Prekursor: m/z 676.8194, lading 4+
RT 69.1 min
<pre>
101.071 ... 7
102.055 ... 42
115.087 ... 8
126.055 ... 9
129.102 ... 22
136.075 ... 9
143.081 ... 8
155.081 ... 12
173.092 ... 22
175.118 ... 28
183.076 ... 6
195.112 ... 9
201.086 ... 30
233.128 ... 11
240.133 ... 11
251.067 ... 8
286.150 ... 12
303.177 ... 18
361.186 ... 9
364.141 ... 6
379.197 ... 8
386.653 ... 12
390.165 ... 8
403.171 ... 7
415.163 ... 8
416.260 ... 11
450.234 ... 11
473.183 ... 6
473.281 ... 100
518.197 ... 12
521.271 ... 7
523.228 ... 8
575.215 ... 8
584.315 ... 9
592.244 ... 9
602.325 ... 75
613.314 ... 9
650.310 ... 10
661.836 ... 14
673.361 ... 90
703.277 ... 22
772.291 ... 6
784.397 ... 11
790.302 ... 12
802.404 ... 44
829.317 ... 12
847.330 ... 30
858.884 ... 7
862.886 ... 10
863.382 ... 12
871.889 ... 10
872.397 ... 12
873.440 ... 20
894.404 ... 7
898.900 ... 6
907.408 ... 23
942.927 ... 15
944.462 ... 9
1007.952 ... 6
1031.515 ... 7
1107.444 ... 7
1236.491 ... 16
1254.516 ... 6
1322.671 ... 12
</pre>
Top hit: [+57.0215]-EPHDGQSGPYEKPPPSAAEAEGLQR 50%; else EPH[+57.0215]DGQSGPYEKPPPSAAEAEGLQR 15%; else E[+57.0215]PHDGQSGPYEKPPPSAAEAEGLQR 5%
Measured neutral mass: 2703.248 Da
Fragment ions for the first candidate: {"101.07": "imm Q", "102.06": "imm E", "115.09": "int(AA-CO)", "136.08": "imm Y", "143.08": "int(AA)", "155.08": "int(GP)", "173.09": "int(AE-CO)", "175.12": "y1", "183.08": "int(AE-H2O)", "195.11": "int(PP)", "201.09": "int(AE)", "286.15": "y2-NH3", "303.18": "y2", "379.20": "int(PPPS)", "390.17": "int(PYE)", "403.17": "b3-H2O", "416.26": "y3", "450.23": "int(PPPSA)", "473.18": "b9-NH3++", "473.28": "y4", "518.20": "b4-H2O", "521.27": "int(PPPSAA)", "575.22": "b5-H2O", "584.32": "y5-H2O", "602.33": "y5", "613.31": "y12++", "661.84": "y13++", "673.36": "y6", "703.28": "b6-H2O", "784.40": "y7-H2O", "790.30": "b7-H2O", "802.40": "y7", "847.33": "b8-H2O", "871.89": "b16-H2O++", "872.40": "b16-H2O++ isotope", "873.44": "y8", "907.41": "b17-H2O++", "942.93": "b18-H2O++", "1031.52": "y10", "1107.44": "b10-H2O", "1236.49": "b11-H2O", "1322.67": "y13"}

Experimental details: Material from Chlorella vulgaris was analysed. Recorded for this sample: material: whole cells; treatment: spark discharge; extract: pellet; time: directly processed. Protein digestion was performed with trypsin. Spectra were acquired by HCD fragmentation; the instrument was Q Exactive.